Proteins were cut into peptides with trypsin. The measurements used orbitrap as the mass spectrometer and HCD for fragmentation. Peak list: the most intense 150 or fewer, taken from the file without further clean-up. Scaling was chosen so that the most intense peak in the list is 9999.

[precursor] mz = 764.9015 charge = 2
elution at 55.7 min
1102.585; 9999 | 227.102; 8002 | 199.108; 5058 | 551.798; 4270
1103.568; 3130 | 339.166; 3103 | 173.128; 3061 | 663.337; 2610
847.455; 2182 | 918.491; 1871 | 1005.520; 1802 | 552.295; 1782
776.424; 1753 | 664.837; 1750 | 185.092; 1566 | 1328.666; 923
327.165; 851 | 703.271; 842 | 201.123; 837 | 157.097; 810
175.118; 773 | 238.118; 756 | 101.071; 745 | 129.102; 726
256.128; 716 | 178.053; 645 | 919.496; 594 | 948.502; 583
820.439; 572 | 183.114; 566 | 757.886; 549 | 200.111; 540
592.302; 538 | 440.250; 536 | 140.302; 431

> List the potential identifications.
SLPEPSAALANTTTR
Certainty: 99%
Other possibilities: none

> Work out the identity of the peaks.
175.118 is y1 | 592.302 is y5 | 663.337 is y6 | 776.424 is y7 | 847.455 is y8 | 918.491 is y9 | 1005.520 is y10 | 1102.585 is y11 | 551.798 is y11 2+ | 1328.666 is y13 | 664.837 is y13 2+ | 201.123 is b2 | 183.114 is b2-H2O | 173.128 is a2 | 157.097 is int(PS-CO) | 185.092 is int(PS) | 199.108 is int(PE-CO) | 227.102 is int(PE) | 238.118 is int(PSA-H2O) | 256.128 is int(PSA) | 327.165 is int(PSAA) | 440.250 is int(PSAAL) | 200.111 is int(PE-CO) iso1 | 552.295 is y11 2+ iso1 | 919.496 is y9 iso1